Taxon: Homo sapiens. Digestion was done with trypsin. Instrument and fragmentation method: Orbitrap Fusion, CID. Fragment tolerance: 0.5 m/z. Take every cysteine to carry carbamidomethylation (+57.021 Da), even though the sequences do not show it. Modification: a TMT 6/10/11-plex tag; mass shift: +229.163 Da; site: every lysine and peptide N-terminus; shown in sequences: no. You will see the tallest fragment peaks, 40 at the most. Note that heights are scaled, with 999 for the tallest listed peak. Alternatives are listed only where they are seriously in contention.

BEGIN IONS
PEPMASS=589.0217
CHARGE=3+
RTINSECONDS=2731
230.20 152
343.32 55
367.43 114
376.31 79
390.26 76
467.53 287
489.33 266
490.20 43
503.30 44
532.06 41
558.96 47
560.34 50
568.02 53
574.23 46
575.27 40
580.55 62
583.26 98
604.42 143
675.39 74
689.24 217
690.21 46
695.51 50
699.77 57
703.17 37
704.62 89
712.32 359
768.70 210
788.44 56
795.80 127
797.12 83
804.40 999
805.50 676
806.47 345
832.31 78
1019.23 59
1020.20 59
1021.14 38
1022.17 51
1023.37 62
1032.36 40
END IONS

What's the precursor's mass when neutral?
1764.043 Da, i.e. (m/z − 1.00728) × 3.

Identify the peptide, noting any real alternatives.
ISCLEAEKK
Estimated confidence: very high, 99%

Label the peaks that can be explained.
712.32 → y8^2
467.53 → y4^2
367.43 → y2^2
583.26 → p-H2O^3
376.31 → y1
832.31 → b5
695.51 → b8^2
532.06 → y5^2
1032.36 → b7